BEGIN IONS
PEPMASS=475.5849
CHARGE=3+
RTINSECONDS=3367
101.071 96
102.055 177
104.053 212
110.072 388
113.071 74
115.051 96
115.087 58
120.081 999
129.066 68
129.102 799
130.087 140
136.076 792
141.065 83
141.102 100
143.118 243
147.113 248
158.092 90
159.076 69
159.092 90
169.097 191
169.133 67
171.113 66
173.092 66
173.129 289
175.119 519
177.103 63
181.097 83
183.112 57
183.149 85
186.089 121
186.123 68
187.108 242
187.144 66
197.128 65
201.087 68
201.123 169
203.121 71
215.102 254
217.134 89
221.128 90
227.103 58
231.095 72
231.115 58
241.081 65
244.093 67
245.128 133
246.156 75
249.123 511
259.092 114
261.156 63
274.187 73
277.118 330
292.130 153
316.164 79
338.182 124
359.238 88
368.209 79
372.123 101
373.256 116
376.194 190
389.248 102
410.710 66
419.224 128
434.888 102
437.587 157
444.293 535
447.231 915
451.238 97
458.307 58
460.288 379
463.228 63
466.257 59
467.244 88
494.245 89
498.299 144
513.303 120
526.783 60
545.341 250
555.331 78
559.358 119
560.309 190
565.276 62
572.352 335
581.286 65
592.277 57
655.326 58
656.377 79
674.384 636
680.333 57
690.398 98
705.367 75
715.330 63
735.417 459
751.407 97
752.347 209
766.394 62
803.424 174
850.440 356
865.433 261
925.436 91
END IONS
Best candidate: AGMIHAGNLIANSR (0.99)
Mods: none | Elemental formula: C59H101N21O18S | Calculated monoisotopic mass: 1423.7354 Da | Bond coverage: 8 of 13 | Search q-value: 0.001 | Source protein: Inositol 2-dehydrogenase (NEMVEDRAFT_v1g188927, A7SEM3) | Protein positions: 18-31 | Observed mass: 1423.733 Da | Stretches of unproven order: A1-G2, M3-I4, H5-A6, G7-N8, N12-S13
Labelled peaks: 101.071 -> a2 | 104.053 -> immonium M | 110.072 -> immonium H | 129.066 -> b2 | 158.092 -> y1-NH3 | 175.119 -> y1 | 245.128 -> y2-NH3 | 376.194 -> y3 | 447.231 -> y4 | 526.783 -> y10++ | 581.286 -> b6 | 656.377 -> y6-NH3 | 752.347 -> b8 | 865.433 -> b9

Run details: Organism(s): Nematostella vectensis. Cleaved with trypsin. Measured on Q Exactive (HCD).